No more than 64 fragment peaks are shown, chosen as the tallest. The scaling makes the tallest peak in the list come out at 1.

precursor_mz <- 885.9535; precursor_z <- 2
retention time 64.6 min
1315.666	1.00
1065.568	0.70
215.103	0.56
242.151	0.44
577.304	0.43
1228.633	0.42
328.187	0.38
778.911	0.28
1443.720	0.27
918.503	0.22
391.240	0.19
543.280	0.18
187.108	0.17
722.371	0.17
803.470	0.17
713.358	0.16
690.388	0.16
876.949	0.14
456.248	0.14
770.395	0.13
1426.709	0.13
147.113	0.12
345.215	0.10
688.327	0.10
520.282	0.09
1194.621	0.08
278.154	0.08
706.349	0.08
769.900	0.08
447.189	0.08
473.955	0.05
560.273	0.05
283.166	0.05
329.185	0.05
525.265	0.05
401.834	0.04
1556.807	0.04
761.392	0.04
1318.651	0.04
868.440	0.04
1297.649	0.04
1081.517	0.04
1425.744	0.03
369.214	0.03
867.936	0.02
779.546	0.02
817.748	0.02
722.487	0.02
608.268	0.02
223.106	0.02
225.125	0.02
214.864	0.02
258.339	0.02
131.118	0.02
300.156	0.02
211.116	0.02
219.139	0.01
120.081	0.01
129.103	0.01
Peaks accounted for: y1+ at 147.113; y2+ at 278.154; y3+ at 391.240; y4+ at 520.282; y5+ at 577.304; y6+ at 690.388; y7+ at 803.470; y8+ at 918.503; y9+ at 1065.568; y10+ at 1228.633; y11+ at 1315.666; y12+ at 1443.720; y12++ at 722.371; y13+ at 1556.807; y13++ at 778.911; b2+ at 215.103; b3+ at 328.187; b4+ at 456.248; b5+ at 543.280; b6+ at 706.349; b9+ at 1081.517; y1-H2O+ at 129.103; y5-NH3+ at 560.273; y11-H2O+ at 1297.649; y12-NH3+ at 1426.709; y12-H2O++ at 713.358; y13-H2O++ at 769.900; y13-NH3++ at 770.395; b5-H2O+ at 525.265; b6-H2O+ at 688.327; a2+ at 187.108; p-H2O++ at 876.949; LQ internal at 242.151; LGE internal at 300.156; LQS internal at 329.185; F immonium at 120.081
Sequence: DVLQSYFDLLGELMK
Assignment confidence: 0.99
Modifications: none
Formula: C81H127N17O25S
Mass error: +0.8 ppm
Taxon: Homo sapiens
Observed mass: 1769.892 Da

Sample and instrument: Organism of origin: Homo sapiens. The digesting enzyme was trypsin. Precursors were fragmented using HCD.